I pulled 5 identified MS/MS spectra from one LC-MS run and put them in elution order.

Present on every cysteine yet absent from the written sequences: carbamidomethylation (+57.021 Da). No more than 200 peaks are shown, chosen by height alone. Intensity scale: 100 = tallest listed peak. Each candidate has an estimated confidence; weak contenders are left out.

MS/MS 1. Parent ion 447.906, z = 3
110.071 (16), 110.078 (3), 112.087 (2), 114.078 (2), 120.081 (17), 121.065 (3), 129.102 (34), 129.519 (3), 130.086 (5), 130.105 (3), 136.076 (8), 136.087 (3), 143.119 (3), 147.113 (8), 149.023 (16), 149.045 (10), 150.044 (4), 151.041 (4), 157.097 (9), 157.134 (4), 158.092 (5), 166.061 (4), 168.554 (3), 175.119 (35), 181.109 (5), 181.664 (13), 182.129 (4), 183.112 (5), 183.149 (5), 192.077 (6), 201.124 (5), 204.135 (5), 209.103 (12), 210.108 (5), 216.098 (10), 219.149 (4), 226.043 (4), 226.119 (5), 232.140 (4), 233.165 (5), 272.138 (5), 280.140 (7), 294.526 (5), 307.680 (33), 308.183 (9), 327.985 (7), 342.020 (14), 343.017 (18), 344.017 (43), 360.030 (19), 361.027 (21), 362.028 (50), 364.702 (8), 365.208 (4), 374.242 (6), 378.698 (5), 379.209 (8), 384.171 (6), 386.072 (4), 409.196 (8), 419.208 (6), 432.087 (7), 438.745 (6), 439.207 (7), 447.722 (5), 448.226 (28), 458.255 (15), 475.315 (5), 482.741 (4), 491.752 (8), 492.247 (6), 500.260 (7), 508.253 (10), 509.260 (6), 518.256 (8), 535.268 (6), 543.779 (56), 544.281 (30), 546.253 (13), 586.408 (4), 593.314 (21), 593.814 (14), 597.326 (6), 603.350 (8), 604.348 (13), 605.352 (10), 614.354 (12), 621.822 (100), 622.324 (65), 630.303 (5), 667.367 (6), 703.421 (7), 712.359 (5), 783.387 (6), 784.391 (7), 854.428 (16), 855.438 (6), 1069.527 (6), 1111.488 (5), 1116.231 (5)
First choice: VGVSQAADRPWR (very strong, 99%)
Theoretical neutral mass: 1340.6949 Da; Intensity explained: 46%; From protein: Putative 3-methyladenine DNA glycosylase (Rv1688, P9WJP7); Taxon: Mycobacterium tuberculosis
Explained peaks: y1 175.119 | y3 458.255 | y4 614.354 | y4 2+ 307.680 | y8 2+ 500.260 | y9 2+ 543.779 | y10 2+ 593.314 | y11 2+ 621.822 | b2 157.097 | y1-NH3 158.092 | y4-NH3 597.326 | y5-NH3 712.359 | y6-NH3 783.387 | y7-NH3 854.428 | y8-NH3 2+ 491.752 | y9-NH3 1069.527 | y9-NH3 2+ 535.268 | b10-NH3 2+ 482.741 | a2 129.102 | int. SQ 216.098 | int. DR 272.138 | imm R-NH3 112.087 | a2 13C 130.105 | y4 2+ 13C 308.183 | y9 2+ 13C 544.281 | y10 2+ 13C 593.814 | y11 2+ 13C 622.324 | y7-NH3 13C 855.438

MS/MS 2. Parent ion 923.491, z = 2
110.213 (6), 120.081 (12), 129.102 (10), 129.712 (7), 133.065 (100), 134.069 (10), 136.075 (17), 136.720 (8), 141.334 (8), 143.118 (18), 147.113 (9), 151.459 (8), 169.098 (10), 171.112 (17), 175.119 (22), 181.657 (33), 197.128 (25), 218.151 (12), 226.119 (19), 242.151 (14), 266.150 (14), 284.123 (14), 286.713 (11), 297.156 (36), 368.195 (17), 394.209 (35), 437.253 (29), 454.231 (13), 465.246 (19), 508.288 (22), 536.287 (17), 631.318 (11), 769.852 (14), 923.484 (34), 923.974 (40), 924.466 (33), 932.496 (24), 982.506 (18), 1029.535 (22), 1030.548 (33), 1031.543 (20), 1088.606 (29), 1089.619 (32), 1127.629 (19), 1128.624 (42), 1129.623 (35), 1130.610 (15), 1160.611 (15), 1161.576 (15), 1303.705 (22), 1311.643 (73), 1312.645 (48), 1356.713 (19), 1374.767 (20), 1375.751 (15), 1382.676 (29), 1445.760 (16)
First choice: AVETAATNPLIRDEFAK (strong, 90%)
Theoretical neutral mass: 1844.9632 Da; Intensity explained: 18%; From protein: Putative S-adenosyl-L-methionine-dependent methyltransferase Rv0145 (Rv0145, P9WFJ1); Taxon: Mycobacterium tuberculosis
Explained peaks: y1 147.113 | y2 218.151 | y9 1088.606 | y11 1303.705 | y13 1445.760 | b2 171.112 | y1-H2O 129.102 | y9-NH3 2+ 536.287 | y12-H2O 1356.713 | b5-H2O 454.231 | a2 143.118 | precursor 2+ 923.484 | imm F 120.081

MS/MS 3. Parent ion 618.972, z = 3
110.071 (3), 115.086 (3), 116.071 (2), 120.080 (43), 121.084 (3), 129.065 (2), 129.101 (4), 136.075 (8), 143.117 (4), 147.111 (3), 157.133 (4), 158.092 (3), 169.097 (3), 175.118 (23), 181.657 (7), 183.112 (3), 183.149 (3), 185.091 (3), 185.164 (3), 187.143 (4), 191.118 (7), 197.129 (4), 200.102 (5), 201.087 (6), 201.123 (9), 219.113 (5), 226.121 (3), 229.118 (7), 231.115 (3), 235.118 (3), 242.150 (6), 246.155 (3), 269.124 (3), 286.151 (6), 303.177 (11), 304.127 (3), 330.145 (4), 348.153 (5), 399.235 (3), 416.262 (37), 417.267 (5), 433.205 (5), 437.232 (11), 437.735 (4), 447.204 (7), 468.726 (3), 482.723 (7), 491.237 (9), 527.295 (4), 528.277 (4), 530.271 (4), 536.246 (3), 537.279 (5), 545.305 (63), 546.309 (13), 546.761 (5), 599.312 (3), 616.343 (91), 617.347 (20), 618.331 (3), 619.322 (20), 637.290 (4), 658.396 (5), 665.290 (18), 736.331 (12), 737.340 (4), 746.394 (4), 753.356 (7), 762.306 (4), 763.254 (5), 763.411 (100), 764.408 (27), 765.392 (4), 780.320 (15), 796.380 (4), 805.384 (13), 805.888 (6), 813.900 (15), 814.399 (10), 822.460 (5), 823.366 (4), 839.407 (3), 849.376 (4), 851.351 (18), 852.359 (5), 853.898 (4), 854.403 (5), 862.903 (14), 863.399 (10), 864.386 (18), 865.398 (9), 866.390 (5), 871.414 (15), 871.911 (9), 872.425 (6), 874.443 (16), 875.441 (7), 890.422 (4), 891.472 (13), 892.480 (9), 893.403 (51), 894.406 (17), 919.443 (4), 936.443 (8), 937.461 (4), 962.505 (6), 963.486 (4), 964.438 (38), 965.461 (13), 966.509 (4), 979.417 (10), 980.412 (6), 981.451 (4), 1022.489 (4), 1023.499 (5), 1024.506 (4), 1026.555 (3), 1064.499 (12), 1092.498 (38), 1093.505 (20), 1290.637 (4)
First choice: IDYRDTEAQFAELQR (very strong, 99%)
Theoretical neutral mass: 1853.8908 Da; Intensity explained: 69%; From protein: Uncharacterized protein Rv1260 (Rv1260, P9WM51); Taxon: Mycobacterium tuberculosis
Explained peaks: y1 175.118 | y2 303.177 | y3 416.262 | y4 545.305 | y5 616.343 | y6 763.411 | y7 891.472 | y8 962.505 | y13 2+ 813.900 | y14 2+ 871.414 | b2 229.118 | b7 893.403 | b7 2+ 447.204 | b8 964.438 | b8 2+ 482.723 | b9 1092.498 | y1-NH3 158.092 | y2-NH3 286.151 | y3-NH3 399.235 | y4-H2O 527.295 | y4-NH3 528.277 | y5-NH3 599.312 | y6-NH3 746.394 | y7-NH3 874.443 | y7-H2O 2+ 437.232 | y9-H2O 2+ 537.279 | y13-NH3 2+ 805.384 | y14-NH3 2+ 862.903 | b4-H2O 530.271 | a2 201.123 | a8 936.443 | a9 1064.499 | int. FA-CO 191.118 | int. AQ 200.102 | int. EA 201.087 | int. FA 219.113 | int. LQ 242.150 | int. FAE-H2O 330.145 | int. FAE 348.153 | int. YRDT 536.246 | imm F 120.080 | imm Y 136.075 | imm F 13C 121.084 | y3 13C 417.267 | y7-H2O 2+ 13C 437.735 | y4 13C 546.309 | y5 13C 617.347 | y13-NH3 2+ 13C 805.888 | y13 2+ 13C 814.399 | y14-NH3 2+ 13C 863.399 | y14 2+ 13C 871.911 | y7-NH3 13C 875.441 | y7 13C 892.480 | b7 13C 894.406 | b9 13C 1093.505

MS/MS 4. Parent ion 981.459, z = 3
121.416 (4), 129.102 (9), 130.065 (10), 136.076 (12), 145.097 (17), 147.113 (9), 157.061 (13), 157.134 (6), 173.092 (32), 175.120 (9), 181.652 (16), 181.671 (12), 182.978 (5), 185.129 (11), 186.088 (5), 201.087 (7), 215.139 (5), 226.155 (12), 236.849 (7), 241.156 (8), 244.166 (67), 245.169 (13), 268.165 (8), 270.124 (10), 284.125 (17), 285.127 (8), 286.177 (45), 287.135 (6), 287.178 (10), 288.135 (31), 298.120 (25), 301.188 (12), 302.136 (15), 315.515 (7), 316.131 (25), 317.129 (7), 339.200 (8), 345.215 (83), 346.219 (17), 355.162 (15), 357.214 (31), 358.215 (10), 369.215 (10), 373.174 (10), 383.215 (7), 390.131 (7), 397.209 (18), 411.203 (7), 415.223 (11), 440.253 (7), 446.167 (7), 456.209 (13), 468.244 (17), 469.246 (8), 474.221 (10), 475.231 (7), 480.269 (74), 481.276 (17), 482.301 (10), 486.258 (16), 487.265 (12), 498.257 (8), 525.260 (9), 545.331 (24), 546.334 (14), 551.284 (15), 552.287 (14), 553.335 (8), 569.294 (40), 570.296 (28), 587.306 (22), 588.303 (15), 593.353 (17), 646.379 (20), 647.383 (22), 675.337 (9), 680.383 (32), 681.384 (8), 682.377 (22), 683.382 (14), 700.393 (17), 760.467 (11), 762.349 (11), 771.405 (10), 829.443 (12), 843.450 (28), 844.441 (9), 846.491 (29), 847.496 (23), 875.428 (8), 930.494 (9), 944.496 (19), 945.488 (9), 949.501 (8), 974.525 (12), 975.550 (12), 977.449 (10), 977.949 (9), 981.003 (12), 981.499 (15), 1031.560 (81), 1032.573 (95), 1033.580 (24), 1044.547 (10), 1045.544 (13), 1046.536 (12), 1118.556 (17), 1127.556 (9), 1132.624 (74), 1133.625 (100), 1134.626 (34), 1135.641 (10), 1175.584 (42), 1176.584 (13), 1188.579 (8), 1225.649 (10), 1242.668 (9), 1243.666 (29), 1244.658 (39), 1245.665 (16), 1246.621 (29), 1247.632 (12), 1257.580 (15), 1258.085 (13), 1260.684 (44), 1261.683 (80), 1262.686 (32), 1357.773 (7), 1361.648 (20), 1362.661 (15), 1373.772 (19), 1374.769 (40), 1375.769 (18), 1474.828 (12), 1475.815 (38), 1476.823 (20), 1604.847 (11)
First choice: EWLGGM[Oxidation]TTGQIVEYDAGSSTYSLPAHR (very strong, 99%)
Theoretical neutral mass: 2941.3552 Da; Intensity explained: 19%; From protein: S-adenosylmethionine-dependent methyltransferase Rv2258c (Rv2258c, O53532); Taxon: Mycobacterium tuberculosis
Explained peaks: y1 175.120 | y3 383.215 | y4 480.269 | y5 593.353 | y6 680.383 | y7 843.450 | y8 944.496 | y10 1118.556 | y11 1175.584 | y12 1246.621 | y13 1361.648 | y24 2+ 1257.580 | b2 316.131 | b2-H2O 298.120 | b3-H2O 411.203 | a2 288.135 | imm Y 136.076 | y4 13C 481.276 | y6 13C 681.384 | y11 13C 1176.584 | y12 13C 1247.632 | y24 2+ 13C 1258.085 | y13 13C 1362.661
Likely also present: TAIAETLQTGQSLTSITPK [z=2] - y1 147.113 | b2 173.092 | y2 244.166 | b3 286.177 | y3 345.215 | b4 357.214 | b5 486.258 | y5 545.331 | b6 587.306 | y6 646.379 | b7 700.393 | y8 846.491 | y11 1132.624 | y12 1260.684 | y13 1373.772

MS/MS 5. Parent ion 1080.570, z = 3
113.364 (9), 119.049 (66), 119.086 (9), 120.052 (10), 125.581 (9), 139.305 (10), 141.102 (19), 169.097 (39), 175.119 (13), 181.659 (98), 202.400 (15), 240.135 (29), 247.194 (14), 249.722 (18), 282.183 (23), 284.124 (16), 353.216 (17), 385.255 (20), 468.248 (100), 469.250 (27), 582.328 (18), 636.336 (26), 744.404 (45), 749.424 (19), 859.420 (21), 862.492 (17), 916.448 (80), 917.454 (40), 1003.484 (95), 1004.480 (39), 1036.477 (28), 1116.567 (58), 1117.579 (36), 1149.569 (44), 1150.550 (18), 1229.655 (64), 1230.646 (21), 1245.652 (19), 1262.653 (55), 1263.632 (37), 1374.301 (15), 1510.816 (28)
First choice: AM[Oxidation]GLVDTAGGFLIPAALDPAILLSGDGSTNPIR (strong, 90%)
Theoretical neutral mass: 3238.6908 Da; Intensity explained: 69%; From protein: Possible PhiRv2 prophage protein (Rv2650c, P71947); Taxon: Mycobacterium tuberculosis
Explained peaks: y1 175.119 | y3 385.255 | y7 744.404 | y8 859.420 | y9 916.448 | y10 1003.484 | y11 1116.567 | y12 1229.655 | y15 1510.816 | b11 1036.477 | b12 1149.569 | b13 1262.653 | y5-H2O 582.328 | int. PA-CO 141.102 | int. PA 169.097 | int. PAA 240.135 | int. IPA 282.183 | int. DPA 284.124 | int. IPAA 353.216 | int. PAALD 468.248 | int. PAALD 13C 469.250 | y9 13C 917.454 | y10 13C 1004.480 | y11 13C 1117.579

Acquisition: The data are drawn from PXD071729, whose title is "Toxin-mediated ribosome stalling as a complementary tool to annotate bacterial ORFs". Organism: Mycobacterium tuberculosis H37Rv. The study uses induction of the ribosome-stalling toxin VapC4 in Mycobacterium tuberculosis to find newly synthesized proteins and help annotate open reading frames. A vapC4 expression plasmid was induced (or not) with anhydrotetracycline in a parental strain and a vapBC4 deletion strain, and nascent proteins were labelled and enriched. The digestion used trypsin. The instrument used was Orbitrap Eclipse.